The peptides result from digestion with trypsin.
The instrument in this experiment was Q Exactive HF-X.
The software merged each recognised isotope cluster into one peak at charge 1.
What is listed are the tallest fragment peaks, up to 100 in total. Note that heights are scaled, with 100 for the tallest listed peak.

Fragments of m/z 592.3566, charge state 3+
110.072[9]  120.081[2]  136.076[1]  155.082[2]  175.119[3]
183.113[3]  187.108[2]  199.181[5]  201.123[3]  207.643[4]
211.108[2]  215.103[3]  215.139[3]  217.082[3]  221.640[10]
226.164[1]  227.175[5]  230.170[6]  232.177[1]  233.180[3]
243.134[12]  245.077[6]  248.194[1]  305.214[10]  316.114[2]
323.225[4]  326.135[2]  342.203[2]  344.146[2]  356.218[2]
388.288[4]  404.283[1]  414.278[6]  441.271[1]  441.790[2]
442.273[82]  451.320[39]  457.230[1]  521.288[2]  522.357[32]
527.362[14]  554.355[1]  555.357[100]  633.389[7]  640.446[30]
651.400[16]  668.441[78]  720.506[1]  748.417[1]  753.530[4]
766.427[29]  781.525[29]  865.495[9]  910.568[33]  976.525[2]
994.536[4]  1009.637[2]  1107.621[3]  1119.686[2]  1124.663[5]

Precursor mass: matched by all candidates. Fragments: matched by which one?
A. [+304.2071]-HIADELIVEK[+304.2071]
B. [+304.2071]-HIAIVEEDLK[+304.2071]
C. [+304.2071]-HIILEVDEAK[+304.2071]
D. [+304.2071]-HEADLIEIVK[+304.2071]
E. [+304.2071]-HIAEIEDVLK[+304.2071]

Answer: C

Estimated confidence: 0.99
Annotation: y_1 +K[+304.2071] 451.32; y_1^2 226.16; y_2 +A 522.36; y_3 +E 651.40; y_4 +D 766.43; y_5 +V 865.50; y_6 +E 994.54; y_7 +L 1107.62; b_1 +[+304.2071]-H 442.27; b_1^2 221.64; b_2 +I 555.36; b_3 +I 668.44; b_4 +L 781.53; b_5 +E 910.57; b_6 +V 1009.64; b_7 +D 1124.66; y_3-H2O 633.39; y_4-H2O 748.42; y_6-H2O 976.53; a_1 414.28; a_2 527.36; a_3 640.45; a_4 753.53; int. VD-CO 187.11; int. II-CO 199.18; int. VD 215.10; int. LE-CO 215.14; int. DE-CO 217.08; int. II 227.18; int. LE 243.13; int. DE 245.08; int. DEA 316.11; int. EVD-H2O 326.14; int. LEV 342.20; int. EVD 344.15; int. ILE 356.22; int. LEVD 457.23; Imm-H 110.07; intact tag 305.21